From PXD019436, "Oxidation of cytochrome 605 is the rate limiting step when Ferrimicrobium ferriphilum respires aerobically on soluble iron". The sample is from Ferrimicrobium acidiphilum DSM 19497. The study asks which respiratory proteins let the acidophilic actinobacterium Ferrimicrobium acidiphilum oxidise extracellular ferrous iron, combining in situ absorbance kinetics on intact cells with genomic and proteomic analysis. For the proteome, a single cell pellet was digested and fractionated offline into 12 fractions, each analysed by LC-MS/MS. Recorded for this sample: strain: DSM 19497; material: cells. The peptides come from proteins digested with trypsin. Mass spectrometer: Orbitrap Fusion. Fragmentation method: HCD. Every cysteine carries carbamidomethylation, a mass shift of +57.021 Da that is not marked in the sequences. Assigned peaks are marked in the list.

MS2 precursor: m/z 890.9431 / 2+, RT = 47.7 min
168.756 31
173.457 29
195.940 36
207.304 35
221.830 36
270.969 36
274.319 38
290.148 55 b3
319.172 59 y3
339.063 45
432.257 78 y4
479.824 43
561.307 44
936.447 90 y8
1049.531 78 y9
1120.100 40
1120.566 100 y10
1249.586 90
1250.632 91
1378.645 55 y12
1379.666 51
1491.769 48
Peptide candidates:
1) AAFLEEAIM(ox)DLELGSR: near certain, 99%
Modifications: oxidation on M9
Elemental formula: C77H125N19O27S
Calculated mass: 1779.8713 Da
Cleavages seen: 7 of 15
Source protein: Ribosomal RNA small subunit methyltransferase G (rsmG, A0A0D8FTJ6)
Taxon: Ferrimicrobium acidiphilum
Order not fixed by the main ion series: A1-F3, M9-E12, G14-R16